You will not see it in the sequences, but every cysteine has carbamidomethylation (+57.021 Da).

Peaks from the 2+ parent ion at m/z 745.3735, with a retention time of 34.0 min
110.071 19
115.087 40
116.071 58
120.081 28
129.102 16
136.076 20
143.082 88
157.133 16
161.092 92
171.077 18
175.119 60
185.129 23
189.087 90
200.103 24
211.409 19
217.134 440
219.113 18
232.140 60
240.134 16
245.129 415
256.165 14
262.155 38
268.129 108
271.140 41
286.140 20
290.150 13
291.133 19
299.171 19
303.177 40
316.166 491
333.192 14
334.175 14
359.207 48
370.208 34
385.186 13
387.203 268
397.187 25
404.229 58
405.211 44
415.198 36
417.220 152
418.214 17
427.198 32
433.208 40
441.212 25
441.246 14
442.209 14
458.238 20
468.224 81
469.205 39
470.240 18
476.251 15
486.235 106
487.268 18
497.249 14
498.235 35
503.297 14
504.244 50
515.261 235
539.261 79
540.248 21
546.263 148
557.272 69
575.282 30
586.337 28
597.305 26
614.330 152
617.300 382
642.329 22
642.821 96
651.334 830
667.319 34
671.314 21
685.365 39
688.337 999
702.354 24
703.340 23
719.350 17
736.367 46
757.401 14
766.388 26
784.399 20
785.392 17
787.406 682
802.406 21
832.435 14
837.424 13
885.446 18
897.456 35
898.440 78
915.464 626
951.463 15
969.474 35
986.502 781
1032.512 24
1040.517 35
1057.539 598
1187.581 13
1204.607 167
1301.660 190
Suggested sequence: STPFAAQVAAENAGR
Match confidence: 0.99
Other candidates: none found
Mods: none | Elemental formula: C63H100N20O22 | Precursor error: +0.2 ppm | Matched intensity: 89% | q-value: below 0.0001 | Protein: Small ribosomal subunit protein uS11 (rpsK, Q0K643) | Location: 61-75 | Residues whose order the peaks leave open: S1-T2
Fragment matches:
y1 +R 175.119
y2 +G 232.140
y3 +A 303.177
y4 +N 417.220
y5 +E 546.263
y6 +A 617.300
y7 +A 688.337
y8 +V 787.406
y9 +Q 915.464
y9²⁺ 458.238
y10 +A 986.502
y11 +A 1057.539
y12 +F 1204.607
y13 +P 1301.660
y13²⁺ 651.334
b2 +ST 189.087
b3 +P 286.140
b4 +F 433.208
b5 +A 504.244
b6 +A 575.282
b7 +Q 703.340
b8 +V 802.406
y7-NH3 671.314
y9-H2O 897.456
y9-NH3 898.440
y10-NH3 969.474
y11-NH3 1040.517
y13-H2O²⁺ 642.329
y13-NH3²⁺ 642.821
b2-H2O 171.077
b3-H2O 268.129
b4-H2O 415.198
b5-H2O 486.235
b6-H2O 557.272
b8-H2O 784.399
a2 161.092
a4 405.211
a5 476.251
parent-H2O²⁺ 736.367
int AA-CO 115.087
int AA 143.082
int AQ 200.103
int PF-CO 217.134
int FA 219.113
int PF 245.129
int AAQ 271.140
int FAA 290.150
int AQV 299.171
int PFA 316.166
int AAQV 370.208
int PFAA 387.203
int PFAAQ 515.261
int PFAAQV 614.330
imm. F 120.081

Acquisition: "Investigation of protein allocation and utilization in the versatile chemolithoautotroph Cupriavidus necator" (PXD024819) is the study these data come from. Taxonomy: Cupriavidus necator H16. The sample: strain: H16 (DSM 428); genome: GCA_000009285.2; material: whole cells; setting: chemostat steady state; medium: minimal medium, ammonium limitation (fructose carbon source); dilution rate: 0.20 per hour. Cleavage enzyme: trypsin. Instrument: Q Exactive HF (fragmentation by HCD).